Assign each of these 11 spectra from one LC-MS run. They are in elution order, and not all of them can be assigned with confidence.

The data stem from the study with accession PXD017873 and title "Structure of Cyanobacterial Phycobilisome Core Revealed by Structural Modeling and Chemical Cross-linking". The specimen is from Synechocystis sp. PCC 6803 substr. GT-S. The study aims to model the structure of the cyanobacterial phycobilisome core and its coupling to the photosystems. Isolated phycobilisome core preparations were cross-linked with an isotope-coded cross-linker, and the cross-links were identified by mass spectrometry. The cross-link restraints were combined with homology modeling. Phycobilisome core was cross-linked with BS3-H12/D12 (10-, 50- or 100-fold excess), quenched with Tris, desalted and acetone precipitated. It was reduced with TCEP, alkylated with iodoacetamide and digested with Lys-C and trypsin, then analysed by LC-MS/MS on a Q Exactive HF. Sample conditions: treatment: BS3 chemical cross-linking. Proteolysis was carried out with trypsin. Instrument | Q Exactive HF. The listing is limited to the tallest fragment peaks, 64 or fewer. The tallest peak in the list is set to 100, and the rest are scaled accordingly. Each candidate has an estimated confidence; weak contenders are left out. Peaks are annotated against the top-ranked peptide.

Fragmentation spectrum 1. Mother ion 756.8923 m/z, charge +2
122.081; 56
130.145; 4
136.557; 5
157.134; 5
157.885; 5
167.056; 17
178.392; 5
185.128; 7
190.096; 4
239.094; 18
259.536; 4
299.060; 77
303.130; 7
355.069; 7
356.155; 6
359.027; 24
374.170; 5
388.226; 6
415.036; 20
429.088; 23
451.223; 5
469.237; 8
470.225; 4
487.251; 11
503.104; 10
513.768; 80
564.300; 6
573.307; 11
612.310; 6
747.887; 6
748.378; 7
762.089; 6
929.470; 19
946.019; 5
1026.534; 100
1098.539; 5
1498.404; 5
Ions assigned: 388.226 y3 +VNR, 573.307 y5 +GQ, 929.470 y9, 1026.534 y10 +P, 513.768 y10 2+, 564.300 y11 2+ +T, 185.128 b2 +IA, 487.251 b5 +SNT, 612.310 y12-H2O 2+, 469.237 b5-H2O, 470.225 b5-NH3, 157.134 a2, 747.887 precursor-H2O 2+, 748.378 precursor-NH3 2+, 303.130 int(SNT)
Best match: IASNTPPSTAGQVNR [very likely]
Elemental formula: C62H105N21O23
Matched intensity: 47%
Neutral mass: 1511.770 Da

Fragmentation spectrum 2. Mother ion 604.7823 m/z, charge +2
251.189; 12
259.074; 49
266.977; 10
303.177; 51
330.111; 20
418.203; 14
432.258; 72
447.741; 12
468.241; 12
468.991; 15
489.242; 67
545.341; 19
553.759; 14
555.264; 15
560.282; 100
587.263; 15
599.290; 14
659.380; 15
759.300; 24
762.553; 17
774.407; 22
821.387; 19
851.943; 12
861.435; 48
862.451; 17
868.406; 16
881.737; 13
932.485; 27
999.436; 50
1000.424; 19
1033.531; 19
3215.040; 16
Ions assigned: 432.258 y4, 545.341 y5 +I, 659.380 y6 +N, 774.407 y7 +D, 861.435 y8 +S, 932.485 y9 +A, 259.074 b2-H2O, 330.111 b3-H2O, 759.300 b7-H2O
Best match: EM[Oxidation]ASDNISLGR [near certain]
Elemental formula: C47H81N15O20S
Matched intensity: 35%
Neutral mass: 1207.550 Da

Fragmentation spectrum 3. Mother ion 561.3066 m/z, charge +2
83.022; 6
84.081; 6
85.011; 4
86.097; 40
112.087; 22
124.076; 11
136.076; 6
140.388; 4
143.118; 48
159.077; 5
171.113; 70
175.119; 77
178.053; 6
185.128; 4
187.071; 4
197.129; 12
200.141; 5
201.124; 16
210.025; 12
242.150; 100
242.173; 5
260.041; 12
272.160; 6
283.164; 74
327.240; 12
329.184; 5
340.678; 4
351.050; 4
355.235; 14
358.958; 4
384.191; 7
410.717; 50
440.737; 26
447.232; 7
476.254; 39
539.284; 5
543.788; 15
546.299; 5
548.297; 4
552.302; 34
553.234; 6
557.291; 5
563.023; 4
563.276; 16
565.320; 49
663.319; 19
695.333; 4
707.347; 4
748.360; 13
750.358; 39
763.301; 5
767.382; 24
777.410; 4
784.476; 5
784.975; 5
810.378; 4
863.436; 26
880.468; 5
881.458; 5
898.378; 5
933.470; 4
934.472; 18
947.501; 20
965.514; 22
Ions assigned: 175.119 y1 +R, 565.320 y4 +SFR, 340.678 y5 2+ +D, 767.382 y6 +S, 384.191 y6 2+, 880.468 y7 +L, 440.737 y7 2+, 476.254 y8 2+ +A, 171.113 b2 +GL, 242.150 b3 +A, 355.235 b4 +L, 557.291 b6 +SD, 947.501 b9 +SFR, 548.297 y4-NH3, 663.319 y5-NH3, 750.358 y6-NH3, 863.436 y7-NH3, 934.472 y8-NH3, 539.284 b6-H2O, 143.118 a2, 327.240 a4, 552.302 precursor-H2O 2+, 185.128 int(LA), 201.124 int(LS), 272.160 int(ALS), 86.097 Imm-L/I, 112.087 Imm-R-NH3
Best match: GLALSDSFRR [near certain]
Elemental formula: C48H80N16O15
Matched intensity: 67%
Neutral mass: 1120.599 Da

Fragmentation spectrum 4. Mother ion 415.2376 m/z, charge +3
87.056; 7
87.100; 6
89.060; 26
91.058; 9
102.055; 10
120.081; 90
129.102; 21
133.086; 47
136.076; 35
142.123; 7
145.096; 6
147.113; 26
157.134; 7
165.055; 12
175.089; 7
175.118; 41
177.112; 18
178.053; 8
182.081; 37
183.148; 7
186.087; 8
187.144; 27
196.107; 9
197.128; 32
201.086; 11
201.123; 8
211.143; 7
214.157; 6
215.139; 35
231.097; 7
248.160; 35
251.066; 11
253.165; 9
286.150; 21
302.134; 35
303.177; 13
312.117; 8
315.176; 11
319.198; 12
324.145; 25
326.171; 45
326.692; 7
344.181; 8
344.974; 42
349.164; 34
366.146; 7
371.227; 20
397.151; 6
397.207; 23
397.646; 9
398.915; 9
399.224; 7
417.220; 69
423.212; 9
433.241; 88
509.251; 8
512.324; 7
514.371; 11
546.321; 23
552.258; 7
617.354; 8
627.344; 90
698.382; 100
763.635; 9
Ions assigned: 147.113 y1 +K, 248.160 y2 +T, 319.198 y3 +A, 433.241 y4 +N, 546.321 y5 +L, 617.354 y6 +A, 512.324 b4, 627.344 b5 +D, 698.382 b6 +A, 129.102 y1-H2O, 253.165 b2-NH3, 87.056 Imm-N, 102.055 Imm-E
Best match: LRIEDALNATK [toss-up]; LRLEDAINATK [toss-up]
The sequence fits with Ile and with Leu.
Neutral mass: 1242.691 Da

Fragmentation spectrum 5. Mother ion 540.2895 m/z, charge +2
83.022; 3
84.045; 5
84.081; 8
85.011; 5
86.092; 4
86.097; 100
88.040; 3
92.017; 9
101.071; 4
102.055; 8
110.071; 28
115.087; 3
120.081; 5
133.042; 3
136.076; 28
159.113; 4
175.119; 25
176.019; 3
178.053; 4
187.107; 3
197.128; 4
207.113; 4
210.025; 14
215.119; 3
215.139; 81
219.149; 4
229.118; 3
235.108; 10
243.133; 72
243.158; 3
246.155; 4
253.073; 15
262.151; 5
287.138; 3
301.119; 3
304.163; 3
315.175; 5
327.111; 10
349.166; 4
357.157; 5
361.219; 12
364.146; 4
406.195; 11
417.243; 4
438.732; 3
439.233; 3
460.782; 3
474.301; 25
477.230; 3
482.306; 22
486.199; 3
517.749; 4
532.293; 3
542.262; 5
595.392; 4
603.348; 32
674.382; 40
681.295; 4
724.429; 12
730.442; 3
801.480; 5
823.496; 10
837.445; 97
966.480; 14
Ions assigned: 175.119 y1 +R, 262.151 y2 +S, 361.219 y3 +V, 474.301 y4 +L, 603.348 y5 +E, 674.382 y6 +A, 837.445 y7 +Y, 966.480 y8 +E, 243.133 b2 +LE, 406.195 b3 +Y, 477.230 b4 +A, 215.139 a2, 159.113 int(VS-CO), 187.107 int(VS), 207.113 int(YA-CO), 235.108 int(YA), 84.045 Imm-E-H2O, 86.097 Imm-L/I, 102.055 Imm-E, 136.076 Imm-Y
Best match: LEYAELVSR [near certain]
Elemental formula: C48H78N12O16
Matched intensity: 69%
Neutral mass: 1078.564 Da

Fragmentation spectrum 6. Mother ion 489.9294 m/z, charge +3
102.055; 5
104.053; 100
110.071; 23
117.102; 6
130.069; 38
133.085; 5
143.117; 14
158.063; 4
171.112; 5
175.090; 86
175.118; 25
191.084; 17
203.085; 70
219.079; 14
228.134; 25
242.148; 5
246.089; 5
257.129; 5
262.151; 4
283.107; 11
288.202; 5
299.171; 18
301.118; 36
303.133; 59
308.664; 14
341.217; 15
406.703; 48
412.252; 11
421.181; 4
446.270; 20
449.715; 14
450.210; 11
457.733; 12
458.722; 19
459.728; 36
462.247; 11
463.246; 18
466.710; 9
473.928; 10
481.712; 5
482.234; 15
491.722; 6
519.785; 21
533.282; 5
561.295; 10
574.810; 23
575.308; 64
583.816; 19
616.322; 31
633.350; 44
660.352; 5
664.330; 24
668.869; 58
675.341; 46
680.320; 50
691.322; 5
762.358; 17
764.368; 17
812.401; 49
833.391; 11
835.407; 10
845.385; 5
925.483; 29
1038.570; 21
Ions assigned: 175.118 y1 +R, 262.151 y2 +S, 446.270 y4 +AL, 561.295 y5 +D, 675.341 y6 +N, 812.401 y7 +H, 406.703 y7 2+, 925.483 y8 +L, 463.246 y8 2+, 1038.570 y9 +L, 519.785 y9 2+, 583.816 y10 2+ +Q, 633.350 y11 2+ +V, 668.869 y12 2+ +A, 203.085 b2 +MA, 574.810 y10-H2O 2+, 575.308 y10-NH3 2+, 660.352 y12-NH3 2+, 175.090 a2, 143.117 int(AV-CO), 171.112 int(AV), 228.134 int(VQ), 242.148 int(QL), 299.171 int(AVQ), 341.217 int(VQL), 412.252 int(AVQL), 104.053 Imm-M, 110.071 Imm-H
Best match: MAVQLLHNDALSR [near certain]
Elemental formula: C62H106N20O19S
Matched intensity: 61%
Neutral mass: 1466.766 Da

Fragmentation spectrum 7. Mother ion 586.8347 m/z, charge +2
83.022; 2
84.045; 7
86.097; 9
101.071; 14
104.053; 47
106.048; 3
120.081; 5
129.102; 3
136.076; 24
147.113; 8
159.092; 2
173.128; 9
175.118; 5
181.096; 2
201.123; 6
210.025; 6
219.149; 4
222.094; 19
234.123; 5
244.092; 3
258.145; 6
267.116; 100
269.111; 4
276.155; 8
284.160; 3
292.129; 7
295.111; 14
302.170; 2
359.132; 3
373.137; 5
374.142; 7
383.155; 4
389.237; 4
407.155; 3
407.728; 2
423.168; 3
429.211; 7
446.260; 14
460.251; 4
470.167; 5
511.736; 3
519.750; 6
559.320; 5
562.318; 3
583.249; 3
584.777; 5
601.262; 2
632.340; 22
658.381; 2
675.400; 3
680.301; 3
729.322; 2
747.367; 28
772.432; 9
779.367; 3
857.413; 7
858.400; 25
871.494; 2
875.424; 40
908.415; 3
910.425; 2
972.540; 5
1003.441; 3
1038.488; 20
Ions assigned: 175.118 y1 +R, 460.251 y4 +GEV, 559.320 y5 +V, 658.381 y6 +V, 772.432 y7 +N, 871.494 y8 +V, 972.540 y9 +T, 201.123 b2 +SI, 302.170 b3 +T, 284.160 b3-H2O, 173.128 a2, 84.045 Imm-E-H2O, 86.097 Imm-L/I
Best match: SITVNVVGEVR [very likely]
Elemental formula: C50H89N15O17
Matched intensity: 11%
Neutral mass: 1171.655 Da
Another precursor seems to contribute: MYQDWGLEK, charge 2, m/z 585.27; its peaks: 147.113 y1, 276.155 y2, 295.111 b2, 389.237 y3, 423.168 b3, 446.260 y4, 632.340 y5, 747.367 y6, 875.424 y7, 1038.488 y8

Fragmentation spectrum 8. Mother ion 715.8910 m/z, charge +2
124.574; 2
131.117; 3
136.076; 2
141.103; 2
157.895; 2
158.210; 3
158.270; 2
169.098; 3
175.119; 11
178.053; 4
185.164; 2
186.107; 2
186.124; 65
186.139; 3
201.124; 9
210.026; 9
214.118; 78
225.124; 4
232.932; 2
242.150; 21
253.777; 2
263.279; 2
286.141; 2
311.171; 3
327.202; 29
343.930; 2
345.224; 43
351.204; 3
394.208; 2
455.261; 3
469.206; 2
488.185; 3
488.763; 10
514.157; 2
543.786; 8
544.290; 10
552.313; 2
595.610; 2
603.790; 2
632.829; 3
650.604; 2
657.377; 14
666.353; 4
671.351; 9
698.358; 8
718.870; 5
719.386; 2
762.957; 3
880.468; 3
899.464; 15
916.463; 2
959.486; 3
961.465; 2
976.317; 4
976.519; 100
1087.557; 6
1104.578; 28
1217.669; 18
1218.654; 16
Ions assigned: 175.119 y1 +R, 976.519 y8, 488.763 y8 2+, 1104.578 y9 +Q, 1217.669 y10 +I, 214.118 b2 +NV, 327.202 b3 +I, 455.261 b4 +Q, 552.313 b5 +P, 666.353 b6 +N, 959.486 y8-NH3, 1087.557 y9-NH3, 543.786 y9-H2O 2+, 186.124 a2, 242.150 int(IQ), 311.171 int(PNV), 136.076 Imm-Y, 544.290 y9-H2O 2+ M+1
Best match: NVIQPNVNLTYR [near certain]
Elemental formula: C63H103N19O19
Matched intensity: 66%
Neutral mass: 1429.767 Da

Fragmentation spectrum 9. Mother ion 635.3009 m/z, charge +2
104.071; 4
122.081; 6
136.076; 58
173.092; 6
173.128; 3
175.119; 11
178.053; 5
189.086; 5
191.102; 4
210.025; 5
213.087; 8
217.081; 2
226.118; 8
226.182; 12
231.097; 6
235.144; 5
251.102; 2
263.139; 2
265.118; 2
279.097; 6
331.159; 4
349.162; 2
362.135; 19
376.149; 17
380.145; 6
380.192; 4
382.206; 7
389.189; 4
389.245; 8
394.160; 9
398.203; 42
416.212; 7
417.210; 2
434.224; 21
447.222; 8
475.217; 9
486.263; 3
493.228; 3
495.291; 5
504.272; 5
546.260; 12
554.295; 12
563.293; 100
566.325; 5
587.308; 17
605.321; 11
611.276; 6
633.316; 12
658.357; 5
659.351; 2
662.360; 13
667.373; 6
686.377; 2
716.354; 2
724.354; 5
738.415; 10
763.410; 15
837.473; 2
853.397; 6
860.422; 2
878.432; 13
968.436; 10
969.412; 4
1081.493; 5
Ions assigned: 175.119 y1 +R, 611.276 y5, 724.354 y6 +L, 853.397 y7 +E, 968.436 y8 +D, 189.086 b2 +TS
Best match: TSLDELDSSFR [very likely]
Elemental formula: C53H84N14O22
Matched intensity: 7%
Neutral mass: 1268.587 Da

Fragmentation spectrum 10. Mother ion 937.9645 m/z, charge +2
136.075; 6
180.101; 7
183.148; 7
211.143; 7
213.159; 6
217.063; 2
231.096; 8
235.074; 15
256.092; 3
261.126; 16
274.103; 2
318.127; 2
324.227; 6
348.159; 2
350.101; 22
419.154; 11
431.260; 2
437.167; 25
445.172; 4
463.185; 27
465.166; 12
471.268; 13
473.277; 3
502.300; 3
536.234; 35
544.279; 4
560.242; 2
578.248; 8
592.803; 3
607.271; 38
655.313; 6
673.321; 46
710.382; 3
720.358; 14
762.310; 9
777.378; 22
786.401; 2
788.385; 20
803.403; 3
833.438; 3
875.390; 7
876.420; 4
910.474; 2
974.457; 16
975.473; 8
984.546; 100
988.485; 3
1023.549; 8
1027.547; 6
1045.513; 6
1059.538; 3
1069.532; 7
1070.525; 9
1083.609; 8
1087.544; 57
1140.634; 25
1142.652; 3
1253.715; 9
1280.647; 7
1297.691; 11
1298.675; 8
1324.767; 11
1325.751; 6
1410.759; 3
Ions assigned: 231.096 y2 +DP, 318.127 y3 +S, 465.166 y4 +M[Oxidation], 578.248 y5 +I, 788.385 y7 +PI, 213.159 b2 +VL, 473.277 b4 +IM[Oxidation], 803.403 b8, 974.457 b10 +GN, 1087.544 b11 +L, 1297.691 b13 +PI, 1410.759 b14 +I, 560.242 y5-H2O, 673.321 y6-H2O, 1023.549 b11-CH4SO, 1069.532 b11-H2O, 1070.525 b11-NH3, 1280.647 b13-NH3, 256.092 int(SGE-H2O), 274.103 int(SGE), 324.227 int(LPI), 348.159 int(IM[Oxidation]S), 350.101 int(M[Oxidation]SD), 463.185 int(IM[Oxidation]SD)
Best match: VLIM[Oxidation]GSGEGNLPIIM[Oxidation]SDP [near certain]
Elemental formula: C80H135N19O28S2
Matched intensity: 38%
Neutral mass: 1873.914 Da

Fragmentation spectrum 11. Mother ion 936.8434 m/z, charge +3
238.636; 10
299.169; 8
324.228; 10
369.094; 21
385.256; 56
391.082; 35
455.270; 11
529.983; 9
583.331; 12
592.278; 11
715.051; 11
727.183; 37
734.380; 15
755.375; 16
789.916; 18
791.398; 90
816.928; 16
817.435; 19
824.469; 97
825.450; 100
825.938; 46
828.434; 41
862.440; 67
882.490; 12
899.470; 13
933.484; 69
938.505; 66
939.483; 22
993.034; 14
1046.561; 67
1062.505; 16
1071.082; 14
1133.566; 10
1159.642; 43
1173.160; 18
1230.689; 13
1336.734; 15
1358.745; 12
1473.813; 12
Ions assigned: 385.256 y3 +PIR, 734.380 y6 +SFD, 791.398 y7 +G, 862.440 y8 +A, 933.484 y9 +A, 1046.561 y10 +L, 1159.642 y11 +I, 1230.689 y12 +A, 1358.745 y13 +Q, 993.034 y19 2+, 455.270 b5, 583.331 b6 +Q, 824.469 b8 +LQ, 1336.734 b13, 789.916 b15 2+ +NQ, 825.450 b16 2+ +A, 938.505 b18 2+ +IL, 816.928 b16-NH3 2+, 299.169 int(GGAI), 817.435 b16-NH3 2+ M+1
Best match: RGGAIQLQPNSTLNQAILAAGSFDPIR [near certain]
Elemental formula: C122H202N38O38
Matched intensity: 69%
Neutral mass: 2807.508 Da